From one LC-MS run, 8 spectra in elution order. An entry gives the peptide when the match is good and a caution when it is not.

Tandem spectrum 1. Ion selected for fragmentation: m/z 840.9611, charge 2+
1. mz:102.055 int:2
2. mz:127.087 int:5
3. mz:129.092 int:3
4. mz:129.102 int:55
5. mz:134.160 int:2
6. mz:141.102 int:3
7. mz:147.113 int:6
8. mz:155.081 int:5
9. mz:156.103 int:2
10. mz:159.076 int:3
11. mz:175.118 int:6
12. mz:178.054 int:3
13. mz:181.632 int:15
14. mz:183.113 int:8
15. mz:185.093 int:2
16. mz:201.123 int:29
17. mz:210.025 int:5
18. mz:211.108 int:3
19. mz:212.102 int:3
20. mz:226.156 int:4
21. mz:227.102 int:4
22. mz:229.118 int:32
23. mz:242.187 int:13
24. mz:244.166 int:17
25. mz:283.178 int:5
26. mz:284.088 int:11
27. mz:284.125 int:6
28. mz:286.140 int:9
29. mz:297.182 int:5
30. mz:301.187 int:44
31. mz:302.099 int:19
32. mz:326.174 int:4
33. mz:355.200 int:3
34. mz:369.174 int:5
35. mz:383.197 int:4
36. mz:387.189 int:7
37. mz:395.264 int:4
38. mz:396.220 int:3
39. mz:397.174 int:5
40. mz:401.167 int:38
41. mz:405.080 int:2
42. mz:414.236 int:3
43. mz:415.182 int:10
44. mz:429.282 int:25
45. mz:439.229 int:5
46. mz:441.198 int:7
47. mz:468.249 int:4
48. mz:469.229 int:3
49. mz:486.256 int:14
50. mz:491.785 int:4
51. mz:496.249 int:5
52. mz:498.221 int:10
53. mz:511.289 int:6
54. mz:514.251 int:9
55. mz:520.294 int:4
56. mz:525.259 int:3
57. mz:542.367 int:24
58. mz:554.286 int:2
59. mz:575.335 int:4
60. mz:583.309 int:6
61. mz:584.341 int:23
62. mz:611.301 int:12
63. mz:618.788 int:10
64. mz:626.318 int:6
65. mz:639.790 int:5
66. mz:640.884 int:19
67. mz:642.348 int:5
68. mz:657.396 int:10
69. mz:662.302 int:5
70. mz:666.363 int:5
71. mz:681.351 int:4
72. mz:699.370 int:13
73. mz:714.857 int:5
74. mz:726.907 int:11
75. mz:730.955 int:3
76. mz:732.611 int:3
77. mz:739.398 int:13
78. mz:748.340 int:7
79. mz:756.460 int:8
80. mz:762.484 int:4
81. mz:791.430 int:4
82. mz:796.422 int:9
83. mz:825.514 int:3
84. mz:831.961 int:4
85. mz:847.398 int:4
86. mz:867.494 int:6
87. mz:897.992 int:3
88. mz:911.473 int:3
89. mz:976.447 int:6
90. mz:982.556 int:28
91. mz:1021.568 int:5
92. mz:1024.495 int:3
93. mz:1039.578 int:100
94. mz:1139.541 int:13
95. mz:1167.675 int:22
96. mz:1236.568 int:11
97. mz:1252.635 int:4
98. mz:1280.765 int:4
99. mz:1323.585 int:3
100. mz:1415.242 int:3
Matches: none found

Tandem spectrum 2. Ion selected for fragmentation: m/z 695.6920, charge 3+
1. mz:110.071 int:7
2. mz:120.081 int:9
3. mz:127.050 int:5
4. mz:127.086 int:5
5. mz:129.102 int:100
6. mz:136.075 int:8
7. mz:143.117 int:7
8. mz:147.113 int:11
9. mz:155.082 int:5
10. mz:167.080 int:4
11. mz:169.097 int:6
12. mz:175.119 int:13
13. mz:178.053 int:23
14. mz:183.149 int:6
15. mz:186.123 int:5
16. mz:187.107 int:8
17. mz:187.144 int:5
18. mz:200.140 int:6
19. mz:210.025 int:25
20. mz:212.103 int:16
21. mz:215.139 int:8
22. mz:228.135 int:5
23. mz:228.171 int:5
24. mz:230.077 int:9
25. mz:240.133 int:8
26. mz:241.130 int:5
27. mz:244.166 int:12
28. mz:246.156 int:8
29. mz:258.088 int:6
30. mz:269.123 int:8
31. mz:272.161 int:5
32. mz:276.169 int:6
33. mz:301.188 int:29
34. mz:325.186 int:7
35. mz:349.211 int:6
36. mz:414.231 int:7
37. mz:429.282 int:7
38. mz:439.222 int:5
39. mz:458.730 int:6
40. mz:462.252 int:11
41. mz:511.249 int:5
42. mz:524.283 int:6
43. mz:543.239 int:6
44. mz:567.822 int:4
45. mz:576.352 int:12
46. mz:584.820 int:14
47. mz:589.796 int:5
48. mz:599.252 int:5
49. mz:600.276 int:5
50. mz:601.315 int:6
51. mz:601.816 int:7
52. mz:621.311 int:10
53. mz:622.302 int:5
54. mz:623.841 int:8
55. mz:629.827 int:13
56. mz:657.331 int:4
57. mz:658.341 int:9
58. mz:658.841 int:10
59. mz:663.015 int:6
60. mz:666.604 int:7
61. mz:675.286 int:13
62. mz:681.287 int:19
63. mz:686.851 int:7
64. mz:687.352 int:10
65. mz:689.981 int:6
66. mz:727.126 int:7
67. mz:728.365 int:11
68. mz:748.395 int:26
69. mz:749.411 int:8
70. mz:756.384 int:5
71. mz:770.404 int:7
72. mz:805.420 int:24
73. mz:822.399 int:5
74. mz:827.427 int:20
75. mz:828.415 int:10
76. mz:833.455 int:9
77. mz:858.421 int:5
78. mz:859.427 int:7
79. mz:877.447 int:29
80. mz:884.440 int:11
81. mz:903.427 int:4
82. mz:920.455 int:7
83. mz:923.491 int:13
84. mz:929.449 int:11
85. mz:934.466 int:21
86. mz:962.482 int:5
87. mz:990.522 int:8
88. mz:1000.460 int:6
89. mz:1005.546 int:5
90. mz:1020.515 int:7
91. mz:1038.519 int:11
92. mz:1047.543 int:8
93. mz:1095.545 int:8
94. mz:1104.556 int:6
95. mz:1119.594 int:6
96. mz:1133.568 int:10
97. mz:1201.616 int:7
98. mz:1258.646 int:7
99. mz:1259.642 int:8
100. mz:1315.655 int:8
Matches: {"VKGDLD[+57.0215]AAGPNLEGDFKGPK": 0.35, "VKGD[+57.0215]LDAAGPNLEGDFKGPK": 0.30, "other": 0.35}
The fragments leave the site open.
Ions assigned (best match): immonium F at 120.081, y1-H2O at 129.102, y1 at 147.113, b2 at 228.171, y2 at 244.166, int GPN at 269.123, y3 at 301.188, int PNL at 325.186, y4 at 429.282, y8 2+ at 439.222, int PNLEG at 511.249, y5 at 576.352, y11 2+ at 601.315, y11 2+ M+1 at 601.816, y12-NH3 2+ at 621.311, y12 2+ at 629.827, y7 at 748.395, b7 at 756.384, b8 at 827.427, y8-H2O at 859.427, y8 at 877.447, b9 at 884.440, y18-H2O 2+ at 920.455, y18 2+ at 929.449, y9 at 990.522, b11 at 1095.545, y10 at 1104.556, y11 at 1201.616, y12 at 1258.646, y12 M+1 at 1259.642

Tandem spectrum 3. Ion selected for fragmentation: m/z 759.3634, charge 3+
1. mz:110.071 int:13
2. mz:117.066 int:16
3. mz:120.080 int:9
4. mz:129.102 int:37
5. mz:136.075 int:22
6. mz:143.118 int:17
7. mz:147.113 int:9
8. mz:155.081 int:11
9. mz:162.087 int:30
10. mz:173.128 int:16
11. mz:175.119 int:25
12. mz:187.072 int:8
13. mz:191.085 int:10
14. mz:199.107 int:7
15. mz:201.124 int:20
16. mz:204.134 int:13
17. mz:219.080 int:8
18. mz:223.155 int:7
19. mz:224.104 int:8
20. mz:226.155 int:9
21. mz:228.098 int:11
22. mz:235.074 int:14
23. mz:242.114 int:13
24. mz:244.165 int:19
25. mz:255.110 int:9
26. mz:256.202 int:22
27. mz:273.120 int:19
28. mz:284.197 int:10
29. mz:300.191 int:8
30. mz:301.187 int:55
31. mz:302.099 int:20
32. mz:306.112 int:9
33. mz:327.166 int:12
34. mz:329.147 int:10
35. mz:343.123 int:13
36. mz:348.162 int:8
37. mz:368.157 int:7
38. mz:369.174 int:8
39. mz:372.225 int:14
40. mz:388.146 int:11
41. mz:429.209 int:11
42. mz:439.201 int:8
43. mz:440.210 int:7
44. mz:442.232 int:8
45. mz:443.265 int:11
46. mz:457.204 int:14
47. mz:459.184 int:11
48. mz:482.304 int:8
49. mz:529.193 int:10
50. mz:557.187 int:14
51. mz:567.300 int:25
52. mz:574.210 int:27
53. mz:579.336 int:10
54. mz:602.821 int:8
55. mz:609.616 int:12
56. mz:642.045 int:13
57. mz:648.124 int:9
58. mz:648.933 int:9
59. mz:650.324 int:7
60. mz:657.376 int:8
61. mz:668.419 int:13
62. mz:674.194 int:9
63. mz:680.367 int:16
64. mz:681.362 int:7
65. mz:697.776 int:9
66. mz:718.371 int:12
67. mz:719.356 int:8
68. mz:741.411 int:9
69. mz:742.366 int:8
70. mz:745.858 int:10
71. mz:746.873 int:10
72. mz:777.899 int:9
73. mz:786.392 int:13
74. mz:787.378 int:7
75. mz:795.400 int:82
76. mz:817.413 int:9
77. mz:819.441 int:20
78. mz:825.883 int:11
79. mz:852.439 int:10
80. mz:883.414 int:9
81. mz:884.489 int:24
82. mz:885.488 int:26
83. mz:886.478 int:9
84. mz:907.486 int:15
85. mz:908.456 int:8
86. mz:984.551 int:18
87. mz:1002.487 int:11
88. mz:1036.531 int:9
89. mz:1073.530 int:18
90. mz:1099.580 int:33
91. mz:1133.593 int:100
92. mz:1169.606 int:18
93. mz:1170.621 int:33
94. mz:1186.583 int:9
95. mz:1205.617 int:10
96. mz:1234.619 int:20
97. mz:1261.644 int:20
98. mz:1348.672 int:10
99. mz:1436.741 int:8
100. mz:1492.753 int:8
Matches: {"[+57.0215]-SQDADLPGSSGAPENLTFKER": 0.70, "other": 0.30}
Ions assigned: a1 at 117.066, immonium F at 120.080, y1 at 175.119, int PGS-H2O at 224.104, int PGS at 242.114, b2-H2O at 255.110, b2 at 273.120, int DAD at 302.099, int PGSS at 329.147, b3 at 388.146, int PGSSGA at 457.204, b4 at 459.184, b5-NH3 at 557.187, y9 2+ at 567.300, b5 at 574.210, y10 2+ at 602.821, y5 at 680.367, y13 2+ at 718.371, y14 2+ at 746.873, y15-H2O 2+ at 786.392, y15 2+ at 795.400, y19 2+ at 1002.487, y8 at 1036.531, y9 at 1133.593, y11 at 1261.644, y12 at 1348.672, y14 at 1492.753

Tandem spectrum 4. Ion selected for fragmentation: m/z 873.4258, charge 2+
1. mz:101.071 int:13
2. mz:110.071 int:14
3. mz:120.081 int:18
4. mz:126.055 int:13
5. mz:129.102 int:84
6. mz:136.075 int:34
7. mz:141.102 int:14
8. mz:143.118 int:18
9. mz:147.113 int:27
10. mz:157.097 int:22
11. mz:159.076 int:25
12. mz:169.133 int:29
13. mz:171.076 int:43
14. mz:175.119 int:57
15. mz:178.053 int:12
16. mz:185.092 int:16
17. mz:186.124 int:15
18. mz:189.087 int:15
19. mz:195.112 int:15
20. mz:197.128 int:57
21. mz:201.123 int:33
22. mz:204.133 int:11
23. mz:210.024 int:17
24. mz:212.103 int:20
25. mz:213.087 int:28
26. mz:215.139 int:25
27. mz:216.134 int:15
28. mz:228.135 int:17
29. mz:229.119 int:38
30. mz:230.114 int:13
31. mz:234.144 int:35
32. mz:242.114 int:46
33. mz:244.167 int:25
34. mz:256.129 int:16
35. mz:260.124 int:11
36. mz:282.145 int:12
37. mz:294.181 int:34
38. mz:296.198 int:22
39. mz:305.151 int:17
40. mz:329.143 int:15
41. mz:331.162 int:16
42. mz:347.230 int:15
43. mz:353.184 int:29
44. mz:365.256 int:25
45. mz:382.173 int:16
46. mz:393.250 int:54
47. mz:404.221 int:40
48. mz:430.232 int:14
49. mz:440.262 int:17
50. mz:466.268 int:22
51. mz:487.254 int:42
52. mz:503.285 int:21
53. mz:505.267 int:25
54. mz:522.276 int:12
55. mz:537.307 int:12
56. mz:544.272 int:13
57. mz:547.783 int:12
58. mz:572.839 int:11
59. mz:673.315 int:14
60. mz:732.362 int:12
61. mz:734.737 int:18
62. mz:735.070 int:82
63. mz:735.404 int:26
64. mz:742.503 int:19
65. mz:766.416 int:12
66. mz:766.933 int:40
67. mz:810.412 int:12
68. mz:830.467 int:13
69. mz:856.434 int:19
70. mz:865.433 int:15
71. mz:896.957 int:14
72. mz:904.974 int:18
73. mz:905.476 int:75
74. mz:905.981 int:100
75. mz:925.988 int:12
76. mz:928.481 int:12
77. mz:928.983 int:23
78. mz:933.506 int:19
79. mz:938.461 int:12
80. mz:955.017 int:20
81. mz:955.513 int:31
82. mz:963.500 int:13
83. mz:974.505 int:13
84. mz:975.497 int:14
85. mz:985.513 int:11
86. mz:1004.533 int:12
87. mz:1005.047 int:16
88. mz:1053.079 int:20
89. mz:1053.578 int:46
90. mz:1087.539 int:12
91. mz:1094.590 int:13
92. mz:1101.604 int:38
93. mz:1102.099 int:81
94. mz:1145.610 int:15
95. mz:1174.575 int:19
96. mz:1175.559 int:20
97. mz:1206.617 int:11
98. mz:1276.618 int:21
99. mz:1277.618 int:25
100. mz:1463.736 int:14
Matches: {"LDIETSDVSLE[+57.0215]GPEGK": 0.30, "LDIETSDVSLEGPE[+57.0215]GK": 0.05, "other": 0.65}
The fragments leave the site open.
Ions assigned (best match): y1-H2O at 129.102, y1 at 147.113, y2-H2O at 186.124, a2 at 201.123, y2 at 204.133, b2 at 229.119, y4 at 430.232, y5 at 487.254, y10 2+ at 544.272, y6 at 673.315, y10 at 1087.539, y11 at 1174.575

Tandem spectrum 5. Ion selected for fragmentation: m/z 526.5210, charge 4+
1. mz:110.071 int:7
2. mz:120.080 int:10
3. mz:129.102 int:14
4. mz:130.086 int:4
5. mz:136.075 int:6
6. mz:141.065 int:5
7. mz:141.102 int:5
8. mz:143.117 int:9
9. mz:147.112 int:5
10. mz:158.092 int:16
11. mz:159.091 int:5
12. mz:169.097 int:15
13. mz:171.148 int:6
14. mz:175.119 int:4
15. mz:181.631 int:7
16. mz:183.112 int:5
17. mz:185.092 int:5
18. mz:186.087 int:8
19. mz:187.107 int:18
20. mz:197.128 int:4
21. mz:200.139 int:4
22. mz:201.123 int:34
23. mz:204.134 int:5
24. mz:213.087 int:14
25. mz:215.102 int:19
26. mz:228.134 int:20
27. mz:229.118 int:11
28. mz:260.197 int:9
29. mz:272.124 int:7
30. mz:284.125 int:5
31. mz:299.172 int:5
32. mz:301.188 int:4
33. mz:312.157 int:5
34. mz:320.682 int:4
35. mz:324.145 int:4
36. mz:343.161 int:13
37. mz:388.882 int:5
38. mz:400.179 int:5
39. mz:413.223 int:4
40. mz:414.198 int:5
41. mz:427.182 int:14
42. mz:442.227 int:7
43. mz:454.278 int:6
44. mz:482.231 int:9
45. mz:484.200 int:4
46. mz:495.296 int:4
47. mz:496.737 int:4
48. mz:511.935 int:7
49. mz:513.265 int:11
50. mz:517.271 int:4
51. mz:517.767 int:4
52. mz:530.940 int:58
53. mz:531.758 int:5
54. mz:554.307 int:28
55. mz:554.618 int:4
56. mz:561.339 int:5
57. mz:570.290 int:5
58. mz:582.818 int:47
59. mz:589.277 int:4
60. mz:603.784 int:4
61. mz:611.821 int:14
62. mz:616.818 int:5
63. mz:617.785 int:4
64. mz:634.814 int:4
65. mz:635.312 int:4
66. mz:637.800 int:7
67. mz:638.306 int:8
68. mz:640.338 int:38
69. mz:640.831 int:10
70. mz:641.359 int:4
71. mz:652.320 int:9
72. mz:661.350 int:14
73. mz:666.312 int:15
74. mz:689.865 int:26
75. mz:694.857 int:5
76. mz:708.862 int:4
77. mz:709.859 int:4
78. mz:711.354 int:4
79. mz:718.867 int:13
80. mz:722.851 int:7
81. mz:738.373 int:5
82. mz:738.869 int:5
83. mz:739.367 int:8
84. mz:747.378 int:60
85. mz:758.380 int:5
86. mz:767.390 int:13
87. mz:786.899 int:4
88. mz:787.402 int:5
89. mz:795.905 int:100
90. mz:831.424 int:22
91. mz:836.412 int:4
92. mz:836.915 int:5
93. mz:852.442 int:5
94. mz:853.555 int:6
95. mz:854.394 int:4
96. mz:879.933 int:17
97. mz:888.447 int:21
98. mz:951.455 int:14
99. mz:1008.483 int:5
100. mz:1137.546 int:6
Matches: {"VDINAPDVDVRGPDWH[+57.0215]LK": 0.85, "other": 0.15}
Calculated monoisotopic mass: 2102.0545 Da
Error: +0.2 ppm
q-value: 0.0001
Protein's organism: Mus musculus
Ions assigned: immonium H at 110.071, y1-H2O at 129.102, y1-NH3 at 130.086, int AP-CO at 141.102, y1 at 147.112, int NA-CO at 158.092, immonium W at 159.091, int AP at 169.097, int PD-CO at 185.092, int NA at 186.087, a2 at 187.107, int IN-CO at 200.139, int DI-CO at 201.123, int PD at 213.087, b2 at 215.102, int IN at 228.134, int DI at 229.118, y2 at 260.197, int APD at 284.125, int INA at 299.172, int PDV at 312.157, y4 2+ at 320.682, int DIN at 343.161, y9 3+ at 388.882, int DINA at 414.198, int PDVD at 427.182, b4 at 442.227, y3 at 454.278, b5 at 513.265, y13 3+ at 530.940, y14 3+ at 554.618, y9 2+ at 582.818, y10 2+ at 640.338, y11 2+ at 689.865, y12-H2O 2+ at 738.373, y12-NH3 2+ at 738.869, y12-NH3 2+ M+1 at 739.367, y12 2+ at 747.378, y13-H2O 2+ at 786.899, y13-H2O 2+ M+1 at 787.402, y13 2+ at 795.905, y14 2+ at 831.424, y6 at 852.442, y15-NH3 2+ at 879.933, y15 2+ at 888.447

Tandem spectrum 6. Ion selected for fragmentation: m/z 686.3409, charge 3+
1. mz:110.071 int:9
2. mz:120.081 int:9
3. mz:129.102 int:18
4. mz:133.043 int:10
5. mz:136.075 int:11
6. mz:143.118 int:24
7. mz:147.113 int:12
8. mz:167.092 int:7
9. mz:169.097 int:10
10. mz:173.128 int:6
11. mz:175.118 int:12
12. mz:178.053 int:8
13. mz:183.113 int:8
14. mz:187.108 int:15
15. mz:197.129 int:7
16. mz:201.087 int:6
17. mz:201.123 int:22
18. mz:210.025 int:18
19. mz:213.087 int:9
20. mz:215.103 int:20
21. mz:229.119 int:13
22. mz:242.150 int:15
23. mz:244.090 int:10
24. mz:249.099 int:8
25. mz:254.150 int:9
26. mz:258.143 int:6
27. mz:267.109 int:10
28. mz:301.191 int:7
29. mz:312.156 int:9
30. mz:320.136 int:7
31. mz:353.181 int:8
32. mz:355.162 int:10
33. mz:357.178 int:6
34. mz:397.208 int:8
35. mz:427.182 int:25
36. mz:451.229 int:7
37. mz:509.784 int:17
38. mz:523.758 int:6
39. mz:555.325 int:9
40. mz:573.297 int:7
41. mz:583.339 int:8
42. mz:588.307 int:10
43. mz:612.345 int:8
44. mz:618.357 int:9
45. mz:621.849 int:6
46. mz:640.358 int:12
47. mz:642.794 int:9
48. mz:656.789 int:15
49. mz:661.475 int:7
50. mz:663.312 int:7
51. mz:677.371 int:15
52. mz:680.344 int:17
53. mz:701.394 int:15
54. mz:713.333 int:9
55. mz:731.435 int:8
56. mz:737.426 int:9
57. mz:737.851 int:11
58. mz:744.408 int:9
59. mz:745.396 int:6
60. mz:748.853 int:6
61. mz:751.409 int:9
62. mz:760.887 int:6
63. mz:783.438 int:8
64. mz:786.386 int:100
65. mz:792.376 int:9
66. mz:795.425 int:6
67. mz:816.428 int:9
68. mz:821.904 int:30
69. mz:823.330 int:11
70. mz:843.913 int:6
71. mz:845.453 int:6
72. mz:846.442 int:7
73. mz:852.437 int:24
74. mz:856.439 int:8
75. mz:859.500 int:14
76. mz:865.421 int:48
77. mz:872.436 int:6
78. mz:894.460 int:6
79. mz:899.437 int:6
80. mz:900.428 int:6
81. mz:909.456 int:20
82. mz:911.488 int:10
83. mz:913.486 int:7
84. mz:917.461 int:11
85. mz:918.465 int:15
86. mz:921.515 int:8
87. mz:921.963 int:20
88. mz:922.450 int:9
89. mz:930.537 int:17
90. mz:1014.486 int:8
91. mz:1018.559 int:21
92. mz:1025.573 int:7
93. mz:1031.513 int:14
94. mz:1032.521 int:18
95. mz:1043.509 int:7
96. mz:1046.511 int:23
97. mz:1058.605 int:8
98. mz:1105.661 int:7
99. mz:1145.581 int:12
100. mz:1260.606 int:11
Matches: {"VDISAPDVDVHGPDWH[+57.0215]LK": 0.45, "VDISAPDVDVHGPD[+57.0215]WHLK": 0.20, "VDISAPDVDVH[+57.0215]GPDWHLK": 0.10, "other": 0.25}
The fragments leave the site open.
Ions assigned (best match): immonium H at 110.071, y1-H2O at 129.102, y1 at 147.113, a2 at 187.108, b2 at 215.103, int PDV at 312.156, b4-H2O at 397.208, int PDVD at 427.182, int VDVH at 451.229, y8 2+ at 523.758, y9 2+ at 573.297, y4 at 640.358, int PDVDVH at 663.312, y11 2+ at 680.344, y12 2+ at 737.851, y13 2+ at 786.386, y14 2+ at 821.904, y6 at 852.437, y15 2+ at 865.421, y7 at 909.456, y16 2+ at 921.963, y8 at 1046.511, y9 at 1145.581, y10 at 1260.606

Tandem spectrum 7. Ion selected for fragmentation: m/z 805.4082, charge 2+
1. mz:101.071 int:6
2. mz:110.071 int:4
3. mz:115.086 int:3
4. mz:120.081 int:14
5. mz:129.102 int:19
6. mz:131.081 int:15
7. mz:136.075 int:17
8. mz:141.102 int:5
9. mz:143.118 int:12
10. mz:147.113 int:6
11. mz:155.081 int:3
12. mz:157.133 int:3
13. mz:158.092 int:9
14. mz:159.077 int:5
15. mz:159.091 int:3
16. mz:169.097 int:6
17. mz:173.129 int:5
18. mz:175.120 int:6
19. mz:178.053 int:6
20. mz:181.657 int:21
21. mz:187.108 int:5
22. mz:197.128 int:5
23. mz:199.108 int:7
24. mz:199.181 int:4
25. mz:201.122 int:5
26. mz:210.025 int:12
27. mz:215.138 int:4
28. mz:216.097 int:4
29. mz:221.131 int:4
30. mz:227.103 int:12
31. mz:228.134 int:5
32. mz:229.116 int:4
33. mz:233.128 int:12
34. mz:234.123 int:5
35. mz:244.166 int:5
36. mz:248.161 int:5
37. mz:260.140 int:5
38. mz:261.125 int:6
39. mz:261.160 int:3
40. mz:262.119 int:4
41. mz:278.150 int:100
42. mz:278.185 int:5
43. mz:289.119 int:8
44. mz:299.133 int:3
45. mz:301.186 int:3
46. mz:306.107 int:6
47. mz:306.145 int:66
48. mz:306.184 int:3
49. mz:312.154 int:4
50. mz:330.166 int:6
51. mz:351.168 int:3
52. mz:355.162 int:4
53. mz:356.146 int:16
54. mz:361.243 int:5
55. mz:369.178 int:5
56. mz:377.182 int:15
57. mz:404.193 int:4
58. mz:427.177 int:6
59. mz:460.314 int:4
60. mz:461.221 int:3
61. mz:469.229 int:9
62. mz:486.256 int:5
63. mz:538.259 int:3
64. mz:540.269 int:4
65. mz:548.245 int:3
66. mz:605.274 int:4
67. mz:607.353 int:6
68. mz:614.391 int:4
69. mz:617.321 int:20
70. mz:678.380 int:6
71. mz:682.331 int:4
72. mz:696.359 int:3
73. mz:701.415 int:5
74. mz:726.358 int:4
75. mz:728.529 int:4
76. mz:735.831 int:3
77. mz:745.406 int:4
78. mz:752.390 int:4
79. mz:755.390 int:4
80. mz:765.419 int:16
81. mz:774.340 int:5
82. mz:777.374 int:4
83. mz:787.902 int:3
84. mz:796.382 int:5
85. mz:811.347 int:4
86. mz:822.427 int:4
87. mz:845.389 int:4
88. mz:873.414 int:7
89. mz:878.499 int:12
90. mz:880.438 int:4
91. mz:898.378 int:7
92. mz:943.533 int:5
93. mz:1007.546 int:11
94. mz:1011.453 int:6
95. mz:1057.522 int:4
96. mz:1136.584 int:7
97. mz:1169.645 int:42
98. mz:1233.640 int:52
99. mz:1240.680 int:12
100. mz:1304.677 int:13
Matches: {"[+57.0215]-TFAPEEISAM[+15.9949]VLTK": 0.80, "other": 0.20}
Ions assigned: immonium F at 120.081, y1-H2O at 129.102, a1 at 131.081, int AP-CO at 141.102, y1 at 147.113, b1 at 159.077, int AP at 169.097, int IS-CO at 173.129, int LT-H2O at 197.128, int PE-CO at 199.108, int IS at 201.122, int LT at 215.138, int PE at 227.103, y2 at 248.161, a2 at 278.150, b2 at 306.145, int EIS-H2O at 312.154, int EIS at 330.166, int PEE at 356.146, y3 at 361.243, b3 at 377.182, y4 at 460.314, int PEEI at 469.229, y5 at 607.353, y6-CH4SO at 614.391, y11 2+ at 617.321, y6 at 678.380, y7-CH4SO at 701.415, y7 at 765.419, y8 at 878.499, y9 at 1007.546, y10 at 1136.584, y11-CH4SO at 1169.645, y11 at 1233.640, y12-CH4SO at 1240.680, y12 at 1304.677

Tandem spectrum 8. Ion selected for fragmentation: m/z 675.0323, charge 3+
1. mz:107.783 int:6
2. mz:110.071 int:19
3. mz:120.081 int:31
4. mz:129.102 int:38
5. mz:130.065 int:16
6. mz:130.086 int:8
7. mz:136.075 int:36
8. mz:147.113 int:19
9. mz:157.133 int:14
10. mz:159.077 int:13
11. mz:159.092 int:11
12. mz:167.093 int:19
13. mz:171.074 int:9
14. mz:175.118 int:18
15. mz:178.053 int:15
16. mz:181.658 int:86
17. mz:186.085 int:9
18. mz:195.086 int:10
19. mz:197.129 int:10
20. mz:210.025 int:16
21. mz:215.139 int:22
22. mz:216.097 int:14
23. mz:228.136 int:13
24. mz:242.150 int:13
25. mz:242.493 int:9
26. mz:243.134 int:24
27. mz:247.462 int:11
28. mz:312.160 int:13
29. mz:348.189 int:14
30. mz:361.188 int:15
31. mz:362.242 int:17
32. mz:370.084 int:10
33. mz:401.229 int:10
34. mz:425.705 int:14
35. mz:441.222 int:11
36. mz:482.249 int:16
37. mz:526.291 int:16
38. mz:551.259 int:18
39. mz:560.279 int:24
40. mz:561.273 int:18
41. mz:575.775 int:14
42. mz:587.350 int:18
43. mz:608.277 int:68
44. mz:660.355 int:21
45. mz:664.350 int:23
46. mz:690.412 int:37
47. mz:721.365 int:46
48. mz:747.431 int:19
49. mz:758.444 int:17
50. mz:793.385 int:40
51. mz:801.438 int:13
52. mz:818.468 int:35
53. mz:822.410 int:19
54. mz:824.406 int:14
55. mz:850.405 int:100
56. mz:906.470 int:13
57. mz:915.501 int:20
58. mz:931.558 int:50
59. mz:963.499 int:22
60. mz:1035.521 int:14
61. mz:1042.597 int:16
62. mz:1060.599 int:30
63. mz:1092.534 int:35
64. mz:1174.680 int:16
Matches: {"H[+57.0215]GVQELEIELQSQLSKK": 0.30, "HGVQE[+57.0215]LEIELQSQLSKK": 0.30, "[+57.0215]-HGVQELEIELQSQLSKK": 0.05, "other": 0.35}
The fragments leave the site open.
Ions assigned (best match): immonium H at 110.071, y1-H2O at 129.102, y1-NH3 at 130.086, y1 at 147.113, a1 at 167.093, int EL-CO at 215.139, int QS at 216.097, int VQ at 228.136, int LQ at 242.150, int EL at 243.134, b6 2+ at 361.188, y3 at 362.242, y7-NH3 2+ at 401.229, b7 2+ at 425.705, b8 2+ at 482.249, y10 2+ at 587.350, b5 at 608.277, y6 at 690.412, b6 at 721.365, y7-NH3 at 801.438, y7 at 818.468, b14-H2O 2+ at 822.410, b7 at 850.405, y8 at 931.558, b8 at 963.499, y9-H2O at 1042.597, y9 at 1060.599, b9 at 1092.534

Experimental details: The biological source of the sample is Mus musculus. Sample conditions: material: keratinocytes; genotype: Cre-inducible TurboID-MAP3K1 transgenic. For digestion, trypsin was used. Instrument: Orbitrap Eclipse; fragmentation: HCD.